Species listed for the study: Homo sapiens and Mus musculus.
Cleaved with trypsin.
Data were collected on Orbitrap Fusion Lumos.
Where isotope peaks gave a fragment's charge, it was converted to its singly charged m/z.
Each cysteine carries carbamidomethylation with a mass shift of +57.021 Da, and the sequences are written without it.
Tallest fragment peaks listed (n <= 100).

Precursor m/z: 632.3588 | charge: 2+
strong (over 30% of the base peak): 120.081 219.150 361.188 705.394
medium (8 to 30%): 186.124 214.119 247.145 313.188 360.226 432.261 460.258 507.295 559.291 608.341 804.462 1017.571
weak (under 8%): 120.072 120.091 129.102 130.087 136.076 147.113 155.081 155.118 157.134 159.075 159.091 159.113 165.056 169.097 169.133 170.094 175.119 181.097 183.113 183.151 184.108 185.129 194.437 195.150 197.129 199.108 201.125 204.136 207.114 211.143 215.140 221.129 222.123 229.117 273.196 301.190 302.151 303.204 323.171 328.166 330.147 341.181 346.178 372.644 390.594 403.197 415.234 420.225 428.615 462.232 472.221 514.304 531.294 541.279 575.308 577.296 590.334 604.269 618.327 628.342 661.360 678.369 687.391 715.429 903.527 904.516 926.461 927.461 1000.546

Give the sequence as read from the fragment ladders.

The precursor ion at m/z 632.3588 carries charge 2+, so its neutral mass is 1262.703 Da.

We read the y series from the C-terminus, starting from water plus a proton (19.018):
y1 147.113: +128.095 = K
y(n) 303.204: +156.091 = tentatively R, or G + V, order unknown
y(n) 360.226: +57.022 = G
y(n) 507.295: +147.069 = F
y(n) 608.341: +101.046 = T
y(n) 705.394: +97.053 = P
y(n) 804.462: +99.068 = V
y(n) 903.527: +99.065 = V
y(n) 1017.571: +114.044 = N
Delta mass, final y ion to intact peptide (MH+): 246.14 = tentatively F + V, order unknown

For the b series, read from the N-terminus and start from a proton (1.007):
b2 247.145: +246.138 = tentatively F + V, order unknown
b3 361.188: +114.043 = N
b4 460.258: +99.070 = V

The steps fix {246.138}NVVPTFG{156.091}K, where a mass stands for residues that they leave open.

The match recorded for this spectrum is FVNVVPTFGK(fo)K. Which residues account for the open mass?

Gap 246.138 -> FV (246.137)
Gap 156.091 -> K(fo) (156.090)
Whole peptide: calculated 1262.702 Da, measured 1262.703.

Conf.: strong
Ions assigned: F immonium (120.08), y_1-18 (129.10), y_1-17 (130.09), y_1 (147.11), int VP-28 (169.13), int PT-18 (181.10), int VN-28 (186.12), int VP (197.13), int PT (199.11), int VN (214.12), a_2 (219.15), b_2 (247.15), y_2 (303.20), int VNV (313.19), int PTF-18 (328.17), int PTF (346.18), y_3 (360.23), b_3 (361.19), int PTFG (403.20), a_4 (432.26), b_4 (460.26), int TFGK(fo) (462.23), y_4 (507.30), int PTFGK(fo) (559.29), y_5-18 (590.33), y_5 (608.34), y_6-18 (687.39), y_6 (705.39), y_7 (804.46), y_8 (903.53), y_9-17 (1000.55), y_9 (1017.57)